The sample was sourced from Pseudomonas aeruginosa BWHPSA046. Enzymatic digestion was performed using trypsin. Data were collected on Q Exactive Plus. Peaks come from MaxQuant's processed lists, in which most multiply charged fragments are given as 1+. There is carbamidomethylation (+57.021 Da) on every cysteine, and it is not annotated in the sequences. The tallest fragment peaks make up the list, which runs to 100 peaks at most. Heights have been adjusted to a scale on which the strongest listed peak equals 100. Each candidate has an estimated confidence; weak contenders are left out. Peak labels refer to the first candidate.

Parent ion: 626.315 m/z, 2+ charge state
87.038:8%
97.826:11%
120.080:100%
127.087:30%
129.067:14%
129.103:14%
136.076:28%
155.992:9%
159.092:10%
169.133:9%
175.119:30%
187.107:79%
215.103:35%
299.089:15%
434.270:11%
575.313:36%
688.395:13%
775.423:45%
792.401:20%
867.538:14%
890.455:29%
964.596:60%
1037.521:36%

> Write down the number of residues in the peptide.
Peptide length = 11 residues.

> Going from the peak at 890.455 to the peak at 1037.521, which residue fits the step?
The residue mass of phenylalanine (F) is 147.068, which matches the gap of 147.066.

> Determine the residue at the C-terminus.
Arginine, written R.

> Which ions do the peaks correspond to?
175.12  y1 +R
575.31  y5
688.40  y6 +L
775.42  y7 +S
890.46  y8 +D
1037.52  y9 +F
215.10  b2 +DV
187.11  a2
120.08  Imm-F

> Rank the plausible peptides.
DVFDSLTALDR
Est. probability: 99%

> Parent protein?
UDP-N-acetylenolpyruvoylglucosamine reductase (murB, Q9HZM7), residues 138 to 148.